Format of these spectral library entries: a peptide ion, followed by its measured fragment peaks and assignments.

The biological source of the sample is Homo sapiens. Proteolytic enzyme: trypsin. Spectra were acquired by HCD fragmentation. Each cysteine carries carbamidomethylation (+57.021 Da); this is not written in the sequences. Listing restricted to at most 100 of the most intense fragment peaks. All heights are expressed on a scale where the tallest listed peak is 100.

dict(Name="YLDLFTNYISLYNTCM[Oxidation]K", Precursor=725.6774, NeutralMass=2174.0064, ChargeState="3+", mz_array=[120.0809, 129.1022, 136.0757, 147.1129, 169.1336, 173.1285, 175.1189, 185.1649, 201.1235, 204.1344, 213.1596, 216.0981, 229.1186, 230.1499, 233.1319, 249.1597, 250.1187, 261.1271, 277.1548, 278.1137, 294.1482, 318.1775, 346.1757, 363.1674, 364.1865, 376.1870, 379.1613, 389.1851, 389.2139, 390.1808, 392.1819, 416.6697, 429.0891, 454.1789, 473.2122, 477.2717, 491.2281, 505.2667, 516.2480, 526.2299, 536.2827, 539.2487, 555.2264, 561.2657, 573.2680, 573.7599, 605.2717, 609.2770, 624.3403, 635.3513, 639.3144, 651.2577, 652.2394, 652.3348, 658.8124, 669.2705, 680.6968, 699.3758, 705.0486, 708.4222, 715.3547, 720.7071, 735.3735, 748.4368, 753.3813, 754.3433, 768.3362, 772.9454, 814.3254, 815.3114, 822.4069, 830.4568, 832.3350, 839.4340, 849.4166, 850.4082, 861.5214, 867.4279, 881.4222, 894.9809, 944.5147, 945.4173, 950.5015, 951.4312, 959.0090, 968.4516, 995.4547, 1012.4743, 1013.4655, 1014.4514, 1015.4313, 1015.5504, 1020.5443, 1030.4902, 1032.4480, 1081.5380, 1091.5792, 1145.5348, 1212.5953, 1213.5938], intensity_array=[8, 7, 100, 4, 3, 15, 3, 3, 8, 3, 2, 5, 4, 3, 12, 36, 3, 4, 12, 5, 7, 4, 3, 3, 2, 4, 5, 3, 3, 3, 17, 4, 4, 8, 2, 3, 5, 4, 2, 4, 6, 3, 12, 2, 2, 3, 8, 8, 3, 7, 3, 2, 3, 6, 5, 24, 3, 3, 13, 2, 3, 3, 2, 5, 3, 6, 15, 3, 3, 3, 3, 4, 41, 2, 7, 6, 6, 16, 4, 13, 2, 12, 6, 2, 22, 25, 3, 3, 5, 4, 4, 6, 6, 15, 46, 3, 3, 7, 4, 4], annotation=["imm. F", "y1-H2O", "imm. Y", "y1", "", "internal IS-CO", "", "", "internal IS", "", "", "internal TN", "internal LD", "y2-CH4SO", "", "a2", "", "", "b2", "y4^2+", "y2", "", "", "internal FTN", "a3", "internal DLF", "internal TNY", "", "", "y3-CH4SO", "b3", "y6^2+", "", "y3", "y7^2+", "a4", "y4-CH4SO", "b4", "", "internal FTNY", "", "", "y4", "", "y9^2+", "", "y5-CH4SO", "", "a5", "", "", "y5-H2O", "y5-NH3", "b5", "", "y5", "", "", "", "", "", "", "b6-H2O", "", "b6", "", "y6-CH4SO", "", "y6-H2O", "y6-NH3", "", "", "y6", "a7", "b7-H2O", "", "", "b7", "y7-CH4SO", "", "", "y7", "", "", "", "y8-CH4SO", "", "b8-H2O", "b8-NH3", "", "y8-NH3", "", "", "b8", "y8", "y9-CH4SO", "", "y9", "b10-H2O", "b10-H2O 13C"])
Probability correct: 99%

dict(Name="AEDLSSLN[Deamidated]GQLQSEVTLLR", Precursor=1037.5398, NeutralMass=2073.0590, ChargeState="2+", mz_array=[175.1185, 192.8828, 201.0872, 201.1232, 316.1150, 316.1460, 401.2895, 419.0760, 475.8657, 498.2226, 502.3364, 584.3008, 601.4024, 603.2646, 753.2228, 817.4766, 945.5278, 1058.6266, 1186.6938, 1220.7061, 1243.7092, 1341.7246, 1358.7227, 1471.8044, 1558.8494, 1645.9060, 1646.8690], intensity_array=[6, 4, 7, 11, 50, 6, 9, 6, 7, 7, 12, 8, 9, 7, 7, 13, 15, 26, 9, 10, 43, 10, 100, 29, 29, 15, 11], annotation=["y1", "", "b2", "internal LS", "b3", "", "y3", "", "", "b5-H2O", "y4", "", "y5", "b6", "", "y7", "y8", "y9", "y10", "", "y11", "y12-NH3", "y12", "y13", "y14", "y15", ""])
Probability correct: 99%